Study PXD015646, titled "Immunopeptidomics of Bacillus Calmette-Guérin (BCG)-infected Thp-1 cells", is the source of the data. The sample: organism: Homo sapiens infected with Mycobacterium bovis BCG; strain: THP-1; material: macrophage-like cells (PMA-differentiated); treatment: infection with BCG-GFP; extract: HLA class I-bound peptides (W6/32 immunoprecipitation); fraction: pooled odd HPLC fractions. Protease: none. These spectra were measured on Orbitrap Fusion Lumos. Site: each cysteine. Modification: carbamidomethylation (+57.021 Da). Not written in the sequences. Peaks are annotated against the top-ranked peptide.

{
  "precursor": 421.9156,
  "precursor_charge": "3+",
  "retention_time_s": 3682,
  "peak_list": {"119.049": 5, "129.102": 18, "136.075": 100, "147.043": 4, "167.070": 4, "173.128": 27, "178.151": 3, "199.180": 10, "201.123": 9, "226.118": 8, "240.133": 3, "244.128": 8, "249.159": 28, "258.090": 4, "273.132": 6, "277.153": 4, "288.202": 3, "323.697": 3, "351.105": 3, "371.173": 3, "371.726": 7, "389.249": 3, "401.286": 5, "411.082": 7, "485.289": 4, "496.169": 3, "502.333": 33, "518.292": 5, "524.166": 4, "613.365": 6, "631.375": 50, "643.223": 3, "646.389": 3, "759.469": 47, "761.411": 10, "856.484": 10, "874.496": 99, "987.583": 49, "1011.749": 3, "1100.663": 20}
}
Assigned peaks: imm. Y at 136.075; y7 at 874.496; y5 at 631.375; y8 at 987.583; y6 at 759.469; y4 at 502.333; a2 at 249.159; y9 at 1100.663; y7-H2O at 856.484; internal DK at 244.128; y6-NH3++ at 371.726; y5-H2O at 613.365; y3 at 401.286; y8-H2O++ at 485.289; b2 at 277.153; y2 at 288.202
Top candidate: YLLDKETLRL
How sure: 99%
Elemental formula: C58H98N14O17 | Theoretical neutral mass: 1262.7234 Da | Precursor error: +1.2 ppm | Matched intensity: 76% | Source protein: Protein zer-1 homolog (ZER1, Q7Z7L7) | Location: 27-36 | Neutral mass: 1262.725 Da